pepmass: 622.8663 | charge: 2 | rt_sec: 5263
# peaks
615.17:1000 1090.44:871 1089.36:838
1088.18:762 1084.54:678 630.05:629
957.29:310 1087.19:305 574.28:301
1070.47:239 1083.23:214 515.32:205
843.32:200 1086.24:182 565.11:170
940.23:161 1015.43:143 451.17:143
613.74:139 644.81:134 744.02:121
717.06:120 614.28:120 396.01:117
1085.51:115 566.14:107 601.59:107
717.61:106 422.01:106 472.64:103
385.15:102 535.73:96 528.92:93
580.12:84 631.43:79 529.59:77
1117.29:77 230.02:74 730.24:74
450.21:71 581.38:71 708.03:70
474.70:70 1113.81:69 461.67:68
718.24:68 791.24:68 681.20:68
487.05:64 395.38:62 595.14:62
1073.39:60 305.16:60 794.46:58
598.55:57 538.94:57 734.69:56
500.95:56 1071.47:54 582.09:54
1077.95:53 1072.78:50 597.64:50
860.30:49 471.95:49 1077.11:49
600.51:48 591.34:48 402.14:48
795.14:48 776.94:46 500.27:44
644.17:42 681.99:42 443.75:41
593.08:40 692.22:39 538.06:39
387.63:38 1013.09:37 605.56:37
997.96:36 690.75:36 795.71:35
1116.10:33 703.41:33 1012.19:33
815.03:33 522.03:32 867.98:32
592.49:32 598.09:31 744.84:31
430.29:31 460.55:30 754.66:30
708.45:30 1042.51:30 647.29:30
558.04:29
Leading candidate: (tmtpro)-PLDNVNIR
Reliability: very high, 99%
Molecular formula: C48[13C]7H94N14[15N]2O16
Precursor error: -2.3 ppm
Explained intensity: 27%
Backbone bonds with an ion: 6 of 7
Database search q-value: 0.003
Order not shown by the fragments: V5-N6
Fragment ions: y3-NH3 at 385.15, y7++ at 422.01, b2 at 515.32, parent-H2O++ at 613.74, y5 at 615.17, b3 at 630.05, y6 at 730.24, b4 at 744.02, b4 M+1 at 744.84, y7 or b5 at 843.32, b6-NH3 at 940.23, b6 at 957.29, b7 at 1070.47, b7 M+1 at 1071.47

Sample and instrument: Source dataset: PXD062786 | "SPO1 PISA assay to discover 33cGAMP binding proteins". This one is from Bacillus phage SPO1. Experimental condition: material: phage-infected cell lysate; extract: soluble protein after heat treatment (PISA); multiplexed conditions: buffer control, 3′3′-cGAMP 200 µM, 3′3′-cGG 200 µM; heat gradient 48–58 °C. Protein digestion was performed with trypsin. For these measurements the instrument was Orbitrap Eclipse and fragmentation was done by CID. Expect fragment mass errors of up to 0.5 m/z.